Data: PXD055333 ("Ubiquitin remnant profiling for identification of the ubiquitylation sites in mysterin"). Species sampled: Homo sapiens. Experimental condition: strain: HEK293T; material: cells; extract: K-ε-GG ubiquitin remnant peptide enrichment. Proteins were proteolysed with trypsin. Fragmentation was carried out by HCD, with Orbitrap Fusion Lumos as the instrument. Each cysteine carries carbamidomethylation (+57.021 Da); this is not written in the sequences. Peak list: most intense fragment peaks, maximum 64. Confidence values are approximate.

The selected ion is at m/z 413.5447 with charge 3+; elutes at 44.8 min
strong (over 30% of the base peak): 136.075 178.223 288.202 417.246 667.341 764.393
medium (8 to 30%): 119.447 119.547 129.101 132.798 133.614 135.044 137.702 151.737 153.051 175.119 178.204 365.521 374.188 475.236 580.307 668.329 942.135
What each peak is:
imm(Y): 136.08
y1+: 175.12
y2+: 288.20
b2+: 374.19
y3+: 417.25
b3+: 475.24
y4+: 580.31
y5+: 667.34
y6+: 764.39
Best candidate: K[+114.0429]MTPSYEIR
Assignment confidence: 0.99
Calculated monoisotopic mass: 1237.6125 Da
Explained intensity: 52%
Bonds covered: 7 of 8
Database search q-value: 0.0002
Organism: Homo sapiens